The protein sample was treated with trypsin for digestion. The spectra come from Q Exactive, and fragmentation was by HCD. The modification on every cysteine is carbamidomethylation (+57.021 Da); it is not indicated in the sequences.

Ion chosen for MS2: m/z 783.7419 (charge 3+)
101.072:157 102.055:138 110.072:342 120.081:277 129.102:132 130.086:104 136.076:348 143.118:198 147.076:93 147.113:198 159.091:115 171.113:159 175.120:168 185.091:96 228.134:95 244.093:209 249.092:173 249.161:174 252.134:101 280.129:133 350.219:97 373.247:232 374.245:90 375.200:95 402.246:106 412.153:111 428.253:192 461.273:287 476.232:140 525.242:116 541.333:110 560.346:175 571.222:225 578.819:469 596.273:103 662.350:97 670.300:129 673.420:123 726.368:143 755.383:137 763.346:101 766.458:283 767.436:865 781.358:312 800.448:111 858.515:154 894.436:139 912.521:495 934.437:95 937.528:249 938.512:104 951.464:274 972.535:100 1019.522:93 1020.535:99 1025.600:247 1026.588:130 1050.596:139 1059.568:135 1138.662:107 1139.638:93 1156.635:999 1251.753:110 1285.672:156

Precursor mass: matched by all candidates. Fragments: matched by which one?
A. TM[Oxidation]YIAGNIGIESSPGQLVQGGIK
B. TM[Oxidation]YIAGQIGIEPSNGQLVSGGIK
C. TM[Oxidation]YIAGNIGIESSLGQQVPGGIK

Answer B: TM[Oxidation]YIAGQIGIEPSNGQLVSGGIK. Matched b and y fragment ions: 6 for A, 18 for B and 6 for C.

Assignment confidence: 0.99
Fragment ions:
- 101.072: imm Q
- 102.055: imm E
- 129.102: y1-H2O
- 130.086: y1-NH3
- 136.076: imm Y
- 147.113: y1
- 185.091: b2-CH4SO
- 228.134: internal GGI
- 249.092: b2
- 374.245: y4
- 412.153: b3
- 428.253: internal QLVS
- 461.273: y5
- 525.242: b4
- 560.346: y6
- 578.819: y12^2
- 596.273: b5
- 673.420: y7
- 763.346: b7-H2O
- 781.358: b7
- 858.515: y9
- 894.436: b8
- 934.437: b9-NH3
- 951.464: b9
- 972.535: y10
- 1059.568: y11
- 1156.635: y12
- 1285.672: y13